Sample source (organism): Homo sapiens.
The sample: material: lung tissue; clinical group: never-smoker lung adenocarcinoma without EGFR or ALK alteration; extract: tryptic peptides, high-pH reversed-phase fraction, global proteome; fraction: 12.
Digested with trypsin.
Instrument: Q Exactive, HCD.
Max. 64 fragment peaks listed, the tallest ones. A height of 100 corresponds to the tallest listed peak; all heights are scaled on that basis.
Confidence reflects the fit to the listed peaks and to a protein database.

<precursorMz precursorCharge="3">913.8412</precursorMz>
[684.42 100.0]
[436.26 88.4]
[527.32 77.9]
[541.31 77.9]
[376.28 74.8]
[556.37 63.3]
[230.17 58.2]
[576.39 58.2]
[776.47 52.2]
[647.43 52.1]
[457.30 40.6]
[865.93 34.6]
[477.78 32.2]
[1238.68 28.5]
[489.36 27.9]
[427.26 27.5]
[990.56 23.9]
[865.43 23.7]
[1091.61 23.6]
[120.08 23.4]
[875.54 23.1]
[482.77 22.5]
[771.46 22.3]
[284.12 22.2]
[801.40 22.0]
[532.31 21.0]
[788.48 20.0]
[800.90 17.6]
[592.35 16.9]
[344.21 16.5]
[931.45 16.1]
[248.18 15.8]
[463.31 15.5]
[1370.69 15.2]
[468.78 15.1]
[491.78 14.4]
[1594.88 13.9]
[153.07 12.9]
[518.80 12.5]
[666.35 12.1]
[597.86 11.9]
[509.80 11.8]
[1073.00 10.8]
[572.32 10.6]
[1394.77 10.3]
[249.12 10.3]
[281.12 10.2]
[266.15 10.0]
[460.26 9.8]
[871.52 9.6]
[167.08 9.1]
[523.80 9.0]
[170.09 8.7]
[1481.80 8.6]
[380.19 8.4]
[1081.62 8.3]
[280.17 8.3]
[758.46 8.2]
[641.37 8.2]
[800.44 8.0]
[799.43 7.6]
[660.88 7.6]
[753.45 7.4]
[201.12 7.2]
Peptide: [+229.1629]-NLVQSM[+15.9949]QVLSGVFTDVEASLK[+229.1629] (near certain)
Mods: a TMT 6/10/11-plex tag on the N-terminus, oxidation on M6 and a TMT 6/10/11-plex tag on K21; Intensity explained: 49%; Bonds covered: 17 of 20; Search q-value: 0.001; Measured neutral mass: 2738.502 Da; Order not shown by the fragments: M6-V8, G11-V12
Identified fragments: y1 at 376.28, y2 at 489.36, y3 at 576.39, y4 at 647.43, y5 at 776.47, y6 at 875.54, y7 at 990.56, y8 at 1091.61, y9 at 1238.68, y11 at 1394.77, y12 at 1481.80, y13 at 1594.88, b1 at 344.21, b2 at 457.30, b3 at 556.37, b4 at 684.42, b5 at 771.46, y5-H2O at 758.46, b5-H2O at 753.45, b8-CH4SO at 1081.62, internal LS at 201.12, internal FT at 249.12, immonium F at 120.08, whole tag at 230.17